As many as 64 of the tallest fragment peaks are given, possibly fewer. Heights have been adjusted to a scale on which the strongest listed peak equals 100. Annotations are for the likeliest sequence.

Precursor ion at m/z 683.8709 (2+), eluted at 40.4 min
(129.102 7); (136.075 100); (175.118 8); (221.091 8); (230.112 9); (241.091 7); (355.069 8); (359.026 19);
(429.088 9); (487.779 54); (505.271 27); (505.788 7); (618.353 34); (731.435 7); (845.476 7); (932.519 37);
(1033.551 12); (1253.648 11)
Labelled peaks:
  136.08 immonium Y
  175.12 y1
  221.09 internal GY
  505.27 y5
  618.35 y6
  731.44 y7
  845.48 y8
  932.52 y9
  1033.55 y10
  1253.65 y12
Plausible peptides:
1. LGYTSNLISSGVR, probability 99%
Chemical formula: C59H99N17O20
Precursor mass error: +1.5 ppm
Matched intensity: 68%
Bonds covered: 8 of 12
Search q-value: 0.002
Precursor neutral mass: 1365.727 Da
Termini: one end was not made by the enzyme

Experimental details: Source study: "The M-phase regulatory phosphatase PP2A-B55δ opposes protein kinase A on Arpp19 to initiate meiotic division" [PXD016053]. Sample from Xenopus laevis. The digesting enzyme was trypsin. The spectra were recorded on Q Exactive Plus.